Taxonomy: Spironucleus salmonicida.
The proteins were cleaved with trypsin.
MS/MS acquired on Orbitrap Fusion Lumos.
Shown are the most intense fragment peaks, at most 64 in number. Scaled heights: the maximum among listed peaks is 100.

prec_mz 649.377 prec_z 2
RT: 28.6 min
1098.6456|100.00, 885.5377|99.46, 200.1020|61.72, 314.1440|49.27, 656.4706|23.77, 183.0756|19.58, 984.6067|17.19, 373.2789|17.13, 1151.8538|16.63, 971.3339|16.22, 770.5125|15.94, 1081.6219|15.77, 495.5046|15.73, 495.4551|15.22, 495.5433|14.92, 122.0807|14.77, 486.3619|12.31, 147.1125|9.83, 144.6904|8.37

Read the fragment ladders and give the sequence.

The precursor m/z of 649.377 at charge 2+ translates to a neutral mass of 1296.739 Da.

y fragments, read from the C-terminus, starting with one water and one proton (19.018):
y1 147.1125: +128.0947 = K
y3 373.2789: +226.1664 = tentatively L/I + L/I
y4 486.3619: +113.0830 = L/I
y6 656.4706: +170.1087 = a mass that would fit A + V, or G + L/I
y7 770.5125: +114.0419 = N
y8 885.5377: +115.0252 = D
y9 984.6067: +99.0690 = V
y10 1098.6456: +114.0389 = N
Between the last y ion and the whole peptide (MH+): 199.10 = a mass that would fit A + Q

The b ions, taken from the N-terminus, build up from a proton (1.007):
b2 200.1020: +199.0947 = a mass that would fit A + Q
b3 314.1440: +114.0420 = N

Combined: {199.0947}NVDN{170.1087}L{226.1664}K. These steps give only the mass of each gap. L is written for L/I.

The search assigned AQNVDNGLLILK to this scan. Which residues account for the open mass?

AQ accounts for the 199.0947 gap (calc. 199.096).
GL accounts for the 170.1087 gap (calc. 170.106).
IL accounts for the 226.1664 gap (calc. 226.168).
Its calculated mass is 1296.740 Da, and the precursor gives 1296.739.

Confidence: almost certain
Fragment matches:
y1 147.1125
b2-NH3 183.0756
b2 200.1020
b3 314.1440
y3 373.2789
y4 486.3619
y6 656.4706
y7 770.5125
y8 885.5377
y9 984.6067
y10-NH3 1081.6219
y10 1098.6456